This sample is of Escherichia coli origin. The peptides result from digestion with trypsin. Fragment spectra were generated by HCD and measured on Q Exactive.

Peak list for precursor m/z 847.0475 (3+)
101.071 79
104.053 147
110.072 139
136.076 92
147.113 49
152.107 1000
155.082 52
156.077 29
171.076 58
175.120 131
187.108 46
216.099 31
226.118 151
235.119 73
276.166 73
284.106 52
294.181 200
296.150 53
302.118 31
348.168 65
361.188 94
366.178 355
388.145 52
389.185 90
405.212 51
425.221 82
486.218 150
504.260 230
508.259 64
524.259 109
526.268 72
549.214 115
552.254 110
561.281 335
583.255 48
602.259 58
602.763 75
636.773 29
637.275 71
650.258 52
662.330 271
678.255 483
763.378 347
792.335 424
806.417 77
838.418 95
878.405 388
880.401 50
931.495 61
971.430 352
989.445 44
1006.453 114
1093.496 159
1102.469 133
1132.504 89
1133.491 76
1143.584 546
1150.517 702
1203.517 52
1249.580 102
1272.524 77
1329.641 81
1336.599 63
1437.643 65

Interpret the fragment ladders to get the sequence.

The precursor at m/z 847.0475, charge 3+, has a neutral mass of 2538.121 Da.

y series, read from the C-terminus, starting from water plus a proton (19.018):
y1 175.120: +156.102 = R
y2 276.166: +101.046 = T
y4 504.260: +228.094 = possibly D + L/I, or E + V, or M + P, or N + N (order not shown)
y5 561.281: +57.021 = G
y6 662.330: +101.049 = T
y7 763.378: +101.048 = T
y8 878.405: +115.027 = D
y10 1093.496: +215.091 = possibly N + T, or Q + S (order not shown)
y11 1150.517: +57.021 = G
y12 1249.580: +99.063 = V
MH+ - last y ion: 1289.55 = an unassigned stretch

b series | from N-terminus | start H+ (1.007):
b2 155.082: +154.075 = possibly G + P (order not shown)
b3 226.118: +71.036 = A
b4 389.185: +163.067 = Y
b5 549.214: +160.029 = C(+57.02)
b6 678.255: +129.041 = E
b8 971.430: +293.175 = possibly H + R (order not shown)
b9 1102.469: +131.039 = M
b10 1203.517: +101.048 = T

Between the cleavages of b 1203.517 and y 1249.580, by the precursor mass: 87.04 = S

Together the steps give [gap 154.075]AYC(+57.02)E[gap 293.175]MTSVG[gap 215.091]DTTG[gap 228.094]TR, with each open stretch written as its mass.

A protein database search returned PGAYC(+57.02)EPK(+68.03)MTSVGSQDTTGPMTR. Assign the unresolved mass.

154.075 Da is PG, whose residues add up to 154.074.
293.175 Da is PK(+68.03), whose residues add up to 293.174.
215.091 Da is SQ, whose residues add up to 215.091.
228.094 Da is PM, whose residues add up to 228.093.
Its calculated mass is 2538.119 Da, and the precursor gives 2538.121.

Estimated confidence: good
Fragment assignments:
* 101.071 = immonium Q
* 104.053 = immonium M
* 136.076 = immonium Y
* 155.082 = b_2
* 175.120 = y_1
* 187.108 = int. SV
* 216.099 = int. SQ
* 226.118 = b_3
* 276.166 = y_2
* 294.181 = int. PK(+68.03)
* 361.188 = a_4
* 388.145 = int. GSQD
* 389.185 = b_4
* 425.221 = int. PK(+68.03)M
* 486.218 = b_8^2
* 504.260 = y_4
* 526.268 = int. PK(+68.03)MT
* 549.214 = b_5
* 561.281 = y_5
* 583.255 = int. C(+57.02)EPK(+68.03)
* 602.259 = b_10^2
* 602.763 = b_10^2 isotope
* 636.773 = b_11-H2O^2
* 650.258 = a_6
* 662.330 = y_6
* 678.255 = b_6
* 763.378 = y_7
* 878.405 = y_8
* 971.430 = b_8
* 989.445 = y_9-NH3
* 1093.496 = y_10
* 1102.469 = b_9
* 1133.491 = y_11-NH3
* 1150.517 = y_11
* 1203.517 = b_10
* 1249.580 = y_12